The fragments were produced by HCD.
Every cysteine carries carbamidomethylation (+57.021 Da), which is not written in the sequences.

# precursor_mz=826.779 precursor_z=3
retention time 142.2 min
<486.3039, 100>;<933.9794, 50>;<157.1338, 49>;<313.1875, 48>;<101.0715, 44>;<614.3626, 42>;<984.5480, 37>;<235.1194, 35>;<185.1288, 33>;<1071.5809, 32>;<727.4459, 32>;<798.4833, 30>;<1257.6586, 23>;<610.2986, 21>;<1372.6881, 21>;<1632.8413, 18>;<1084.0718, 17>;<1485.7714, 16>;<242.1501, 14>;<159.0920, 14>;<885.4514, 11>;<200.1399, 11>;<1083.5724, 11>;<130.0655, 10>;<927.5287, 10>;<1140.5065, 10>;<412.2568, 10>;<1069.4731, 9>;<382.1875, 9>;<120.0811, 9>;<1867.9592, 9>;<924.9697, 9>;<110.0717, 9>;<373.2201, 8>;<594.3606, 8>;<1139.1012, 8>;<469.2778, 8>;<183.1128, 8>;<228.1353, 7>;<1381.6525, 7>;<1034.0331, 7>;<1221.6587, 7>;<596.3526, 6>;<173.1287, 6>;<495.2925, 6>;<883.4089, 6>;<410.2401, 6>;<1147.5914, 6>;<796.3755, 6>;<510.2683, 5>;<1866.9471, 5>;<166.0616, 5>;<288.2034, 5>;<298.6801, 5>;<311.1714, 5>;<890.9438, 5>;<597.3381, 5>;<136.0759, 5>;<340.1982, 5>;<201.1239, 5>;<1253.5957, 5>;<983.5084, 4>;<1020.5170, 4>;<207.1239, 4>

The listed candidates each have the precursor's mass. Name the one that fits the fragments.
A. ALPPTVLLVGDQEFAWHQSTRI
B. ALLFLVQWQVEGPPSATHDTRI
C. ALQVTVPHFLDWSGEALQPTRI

Answer: C
b and y ions with a match: 3 for A, 3 for B and 23 for C.

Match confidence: near certain, 99%
Matched peaks: y2 at 288.2034, y4 at 486.3039, y5 at 614.3626, y6 at 727.4459, y7 at 798.4833, y8 at 927.5287, y9 at 984.5480, y10 at 1071.5809, y11 at 1257.6586, y12 at 1372.6881, y13 at 1485.7714, y14 at 1632.8413, y15^2 at 885.4514, y16 at 1866.9471, y16^2 at 933.9794, y17^2 at 983.5084, y18^2 at 1034.0331, y19^2 at 1083.5724, y20^2 at 1147.5914, b2 at 185.1288, b3 at 313.1875, b4 at 412.2568, b11 at 1221.6587, y4-NH3 at 469.2778, y5-H2O at 596.3526, y5-NH3 at 597.3381, y5-H2O^2 at 298.6801, y16-H2O^2 at 924.9697, b5-H2O at 495.2925, b6-H2O at 594.3606, a2 at 157.1338, int VT-CO at 173.1287, int VT-H2O at 183.1128, int QV-CO at 200.1399, int VT at 201.1239, int PH-CO at 207.1239, int QV at 228.1353, int PH at 235.1194, int LQ at 242.1501, int PHF at 382.1875, int ALQP at 410.2401, int PHFLD at 610.2986, int PHFLDW at 796.3755, imm(Q) at 101.0715, imm(H) at 110.0717, imm(F) at 120.0811, imm(W) at 159.0920, y19^2 iso1 at 1084.0718, y16 iso1 at 1867.9592